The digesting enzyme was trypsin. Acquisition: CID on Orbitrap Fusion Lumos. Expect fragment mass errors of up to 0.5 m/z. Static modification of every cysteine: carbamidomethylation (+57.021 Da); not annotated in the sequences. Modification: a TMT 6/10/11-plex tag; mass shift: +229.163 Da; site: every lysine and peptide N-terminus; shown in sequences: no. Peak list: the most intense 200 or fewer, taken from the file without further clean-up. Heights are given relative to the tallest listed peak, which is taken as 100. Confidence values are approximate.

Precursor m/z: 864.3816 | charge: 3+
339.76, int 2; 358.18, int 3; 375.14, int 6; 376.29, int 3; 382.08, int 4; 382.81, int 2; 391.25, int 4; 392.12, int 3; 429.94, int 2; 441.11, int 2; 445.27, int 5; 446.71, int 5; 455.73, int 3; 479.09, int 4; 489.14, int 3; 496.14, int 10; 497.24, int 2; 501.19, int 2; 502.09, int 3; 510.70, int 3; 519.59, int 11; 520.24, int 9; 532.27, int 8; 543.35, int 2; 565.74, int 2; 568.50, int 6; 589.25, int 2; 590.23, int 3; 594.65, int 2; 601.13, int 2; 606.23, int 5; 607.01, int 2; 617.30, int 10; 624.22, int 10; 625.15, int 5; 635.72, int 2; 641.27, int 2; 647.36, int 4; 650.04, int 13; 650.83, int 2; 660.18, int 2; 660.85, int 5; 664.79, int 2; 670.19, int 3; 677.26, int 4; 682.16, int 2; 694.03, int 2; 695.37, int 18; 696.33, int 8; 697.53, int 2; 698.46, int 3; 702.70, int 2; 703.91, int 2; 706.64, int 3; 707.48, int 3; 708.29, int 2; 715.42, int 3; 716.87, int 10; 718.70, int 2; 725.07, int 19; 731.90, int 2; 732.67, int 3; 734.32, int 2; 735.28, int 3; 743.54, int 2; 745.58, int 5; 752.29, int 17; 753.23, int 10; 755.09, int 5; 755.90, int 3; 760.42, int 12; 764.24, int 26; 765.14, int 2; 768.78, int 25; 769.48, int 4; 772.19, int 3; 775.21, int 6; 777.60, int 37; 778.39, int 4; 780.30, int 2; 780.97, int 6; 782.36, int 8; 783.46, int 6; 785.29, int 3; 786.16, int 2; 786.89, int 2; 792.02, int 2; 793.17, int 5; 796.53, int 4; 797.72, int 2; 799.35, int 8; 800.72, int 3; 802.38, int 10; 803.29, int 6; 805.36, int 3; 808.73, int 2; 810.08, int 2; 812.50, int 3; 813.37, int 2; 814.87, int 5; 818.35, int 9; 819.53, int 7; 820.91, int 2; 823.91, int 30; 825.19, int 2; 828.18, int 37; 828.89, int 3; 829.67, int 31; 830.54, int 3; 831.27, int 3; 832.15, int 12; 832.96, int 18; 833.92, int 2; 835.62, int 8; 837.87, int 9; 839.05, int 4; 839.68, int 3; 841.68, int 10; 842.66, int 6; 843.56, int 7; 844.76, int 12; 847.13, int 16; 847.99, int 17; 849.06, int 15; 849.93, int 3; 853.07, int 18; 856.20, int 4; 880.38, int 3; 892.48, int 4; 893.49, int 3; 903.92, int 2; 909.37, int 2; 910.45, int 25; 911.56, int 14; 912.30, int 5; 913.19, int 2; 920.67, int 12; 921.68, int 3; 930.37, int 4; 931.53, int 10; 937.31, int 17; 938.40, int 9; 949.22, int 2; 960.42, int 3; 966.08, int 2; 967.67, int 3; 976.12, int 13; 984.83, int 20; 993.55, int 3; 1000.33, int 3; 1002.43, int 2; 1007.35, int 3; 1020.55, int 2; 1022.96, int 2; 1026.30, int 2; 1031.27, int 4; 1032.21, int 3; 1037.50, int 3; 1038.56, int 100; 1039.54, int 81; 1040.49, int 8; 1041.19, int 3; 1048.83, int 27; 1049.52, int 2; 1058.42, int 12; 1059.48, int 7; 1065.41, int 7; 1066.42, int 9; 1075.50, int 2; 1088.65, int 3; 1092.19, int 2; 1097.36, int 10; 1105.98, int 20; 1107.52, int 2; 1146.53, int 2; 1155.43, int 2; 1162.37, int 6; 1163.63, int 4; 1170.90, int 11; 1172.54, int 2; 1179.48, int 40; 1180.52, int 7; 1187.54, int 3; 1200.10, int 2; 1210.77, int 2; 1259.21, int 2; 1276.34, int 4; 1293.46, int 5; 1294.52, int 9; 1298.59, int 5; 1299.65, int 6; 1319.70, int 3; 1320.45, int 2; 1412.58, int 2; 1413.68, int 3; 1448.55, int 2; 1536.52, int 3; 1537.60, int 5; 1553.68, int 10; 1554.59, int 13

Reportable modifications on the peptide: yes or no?
Yes. What should be reported: oxidation on M18.

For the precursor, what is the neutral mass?
Taking the proton mass 1.00728 off the m/z and then multiplying by 3 gives 2590.123 Da.

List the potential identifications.
QSSYSQQPYNNQGQQQNM[+15.9949]ES - 0.99

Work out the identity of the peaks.
382.08 [y3]; 496.14 [y4]; 624.22 [y5]; 752.29 [y6]; 880.38 [y7]; 937.31 [y8]; 1065.41 [y9]; 1179.48 [y10]; 1293.46 [y11]; 1553.68 [y13]; 358.18 [b1]; 445.27 [b2]; 532.27 [b3]; 695.37 [b4]; 782.36 [b5]; 910.45 [b6]; 1038.56 [b7]; 1298.59 [b9]; 828.18 [b12^2+]; 920.67 [b14^2+]; 984.83 [b15^2+]; 1048.83 [b16^2+]; 1105.98 [b17^2+]; 606.23 [y5-H2O]; 734.32 [y6-H2O]; 892.48 [b6-H2O]; 497.24 [y4 M+1]; 625.15 [y5 M+1]; 696.33 [b4 M+1]; 753.23 [y6 M+1]; 911.56 [b6 M+1]; 938.40 [y8 M+1]; 1039.54 [b7 M+1]; 1180.52 [y10 M+1]

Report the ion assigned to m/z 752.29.
At m/z 752.29: y6, corresponding to the last 6 residues (QQNMES), charge 1+.

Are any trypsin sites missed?
The peptide contains none.

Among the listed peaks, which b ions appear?
b1, b2, b3, b4, b5, b6, b7, b9, b12, b14, b15, b16 and b17.